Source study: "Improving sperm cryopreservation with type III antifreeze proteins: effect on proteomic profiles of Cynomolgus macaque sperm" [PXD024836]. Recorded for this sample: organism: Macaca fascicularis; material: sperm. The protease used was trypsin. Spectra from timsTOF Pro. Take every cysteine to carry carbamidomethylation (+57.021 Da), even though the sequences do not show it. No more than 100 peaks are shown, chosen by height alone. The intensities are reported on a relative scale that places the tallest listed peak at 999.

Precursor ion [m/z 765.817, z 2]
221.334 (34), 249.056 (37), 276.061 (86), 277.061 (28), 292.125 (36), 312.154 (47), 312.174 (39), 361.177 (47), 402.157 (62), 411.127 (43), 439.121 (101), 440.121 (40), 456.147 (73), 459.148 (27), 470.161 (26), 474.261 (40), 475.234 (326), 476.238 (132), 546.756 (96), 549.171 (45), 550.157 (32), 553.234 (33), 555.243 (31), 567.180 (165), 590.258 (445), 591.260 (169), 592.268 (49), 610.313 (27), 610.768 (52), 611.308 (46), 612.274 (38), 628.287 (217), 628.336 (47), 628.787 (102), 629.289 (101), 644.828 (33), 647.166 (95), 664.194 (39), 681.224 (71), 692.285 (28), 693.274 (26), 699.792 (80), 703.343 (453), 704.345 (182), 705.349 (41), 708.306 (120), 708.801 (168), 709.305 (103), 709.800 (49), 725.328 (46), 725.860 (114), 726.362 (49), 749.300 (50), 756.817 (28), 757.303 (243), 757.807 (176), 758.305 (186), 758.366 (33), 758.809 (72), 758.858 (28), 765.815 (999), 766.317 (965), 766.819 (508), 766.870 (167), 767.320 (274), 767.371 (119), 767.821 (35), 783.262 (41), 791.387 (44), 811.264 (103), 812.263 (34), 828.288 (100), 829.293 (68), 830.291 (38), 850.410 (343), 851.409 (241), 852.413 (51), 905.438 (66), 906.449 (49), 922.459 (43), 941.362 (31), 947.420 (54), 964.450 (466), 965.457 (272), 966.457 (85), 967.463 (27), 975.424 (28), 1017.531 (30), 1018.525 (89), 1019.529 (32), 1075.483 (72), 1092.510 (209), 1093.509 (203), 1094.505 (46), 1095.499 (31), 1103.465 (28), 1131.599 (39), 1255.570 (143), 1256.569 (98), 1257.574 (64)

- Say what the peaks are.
  312.174 = y2, 475.234 = y3, 590.258 = y4, 703.343 = y5, 850.410 = y6, 964.450 = y7, 1092.510 = y8, 546.756 = y8++, 1255.570 = y9, 628.287 = y9++, 708.306 = y10++, 276.061 = b2, 439.121 = b3, 567.180 = b4, 681.224 = b5, 828.288 = b6, 941.362 = b7, 947.420 = y7-NH3, 1075.483 = y8-NH3, 699.792 = y10-NH3++, 549.171 = b4-H2O, 550.157 = b4-NH3, 664.194 = b5-NH3, 811.264 = b6-NH3, 411.127 = a3, 756.817 = p-H2O++, 757.303 = p-NH3++, 765.815 = p++, 292.125 = YQ internal, 553.234 = YQNF internal, 440.121 = b3 isotope, 476.238 = y3 isotope, 591.260 = y4 isotope, 592.268 = y4 2nd isotope, 628.787 = y9++ isotope, 629.289 = y9++ 2nd isotope, 704.345 = y5 isotope, 705.349 = y5 2nd isotope, 708.801 = y10++ isotope, 709.305 = y10++ 2nd isotope, 709.800 = y10++ 3rd isotope, 757.807 = p-NH3++ isotope, 758.305 = p-NH3++ 2nd isotope, 758.809 = p-NH3++ 3rd isotope, 766.317 = p++ isotope, 766.819 = p++ 2nd isotope, 767.320 = p++ 3rd isotope, 812.263 = b6-NH3 isotope, 829.293 = b6 isotope, 830.291 = b6 2nd isotope, 851.409 = y6 isotope, 852.413 = y6 2nd isotope, 965.457 = y7 isotope, 966.457 = y7 2nd isotope, 967.463 = y7 3rd isotope, 1093.509 = y8 isotope, 1094.505 = y8 2nd isotope, 1095.499 = y8 3rd isotope, 1256.569 = y9 isotope, 1257.574 = y9 2nd isotope

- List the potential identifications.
  N[+0.9840]CYQNFLDYHR, 99%

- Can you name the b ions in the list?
  b2, b3, b4, b5, b6 and b7.

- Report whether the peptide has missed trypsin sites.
  None were missed.

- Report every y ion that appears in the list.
  y2, y3, y4, y5, y6, y7, y8, y9 and y10.